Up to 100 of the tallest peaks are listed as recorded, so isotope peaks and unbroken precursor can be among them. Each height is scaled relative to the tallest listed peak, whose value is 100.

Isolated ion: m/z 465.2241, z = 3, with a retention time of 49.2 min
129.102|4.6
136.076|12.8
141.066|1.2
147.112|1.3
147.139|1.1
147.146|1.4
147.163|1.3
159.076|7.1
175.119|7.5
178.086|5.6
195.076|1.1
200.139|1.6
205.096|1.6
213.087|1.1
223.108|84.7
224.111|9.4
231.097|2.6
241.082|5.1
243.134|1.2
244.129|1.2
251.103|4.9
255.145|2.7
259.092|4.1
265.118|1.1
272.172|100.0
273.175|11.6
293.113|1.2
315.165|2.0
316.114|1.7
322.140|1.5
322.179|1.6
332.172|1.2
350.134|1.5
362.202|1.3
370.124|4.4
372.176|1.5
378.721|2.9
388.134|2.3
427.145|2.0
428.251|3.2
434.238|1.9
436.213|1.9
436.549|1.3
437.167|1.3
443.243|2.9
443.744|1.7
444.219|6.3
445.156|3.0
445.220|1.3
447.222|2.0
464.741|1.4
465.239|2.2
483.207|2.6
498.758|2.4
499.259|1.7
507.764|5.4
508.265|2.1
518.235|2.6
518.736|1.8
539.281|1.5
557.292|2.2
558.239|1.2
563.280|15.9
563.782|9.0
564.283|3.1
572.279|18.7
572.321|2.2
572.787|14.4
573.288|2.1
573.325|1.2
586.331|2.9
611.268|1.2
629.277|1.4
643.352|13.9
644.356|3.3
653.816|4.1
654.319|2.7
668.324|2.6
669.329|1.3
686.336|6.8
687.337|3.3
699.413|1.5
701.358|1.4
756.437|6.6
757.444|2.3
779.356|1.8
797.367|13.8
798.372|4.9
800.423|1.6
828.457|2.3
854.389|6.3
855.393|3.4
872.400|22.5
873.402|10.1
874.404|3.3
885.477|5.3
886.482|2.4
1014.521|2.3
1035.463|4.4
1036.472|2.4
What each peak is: 175.119 = y1; 272.172 = y2; 444.219 = y3; 572.321 = y4; 643.352 = y5; 322.179 = y5 2+; 756.437 = y6; 378.721 = y6 2+; 885.477 = y7; 443.243 = y7 2+; 1014.521 = y8; 507.764 = y8 2+; 572.279 = y9 2+; 653.816 = y10 2+; 436.213 = y10 3+; 251.103 = b2; 255.145 = y2-NH3; 434.238 = y7-H2O 2+; 498.758 = y8-H2O 2+; 563.280 = y9-H2O 2+; 223.108 = a2; 200.139 = internal AK; 231.097 = internal EE-CO; 241.082 = internal EE-H2O; 243.134 = internal EL; 259.092 = internal EE; 265.118 = internal YE-CO; 293.113 = internal YE; 370.124 = internal EEE-H2O; 372.176 = internal EEL; 388.134 = internal EEE; 136.076 = immonium Y; 224.111 = a2 isotope; 273.175 = y2 isotope; 436.549 = y10 3+ isotope; 443.744 = y7 2+ isotope; 445.220 = y3 isotope; 499.259 = y8-H2O 2+ isotope; 508.265 = y8 2+ isotope; 563.782 = y9-H2O 2+ isotope; 564.283 = y9-H2O 2+ 2nd isotope; 573.325 = y4 isotope; 644.356 = y5 isotope; 654.319 = y10 2+ isotope; 757.444 = y6 isotope; 886.482 = y7 isotope
Possible identities:
#1 SYEEELAKD[Carbamidomethyl]PR (highly likely)
Calculated monoisotopic mass: 1392.6521 Da
Precursor error: -1.2 ppm
From protein: Maltose/maltodextrin-binding periplasmic protein (malE, P0AEX9)
Position in protein: 332-342
Observed mass: 1392.650 Da

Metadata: Sample species: Homo sapiens. Sample conditions: material: recombinant DNMT3A1 (1-427) in complex with H3Kc36me2 nucleosomes; treatment: EDC/sulfo-NHS cross-linking; extract: gel bands above DNMT3A1 1-427, tryptic digest. The sample was digested using trypsin. What were the spectra measured on? Orbitrap Fusion Lumos.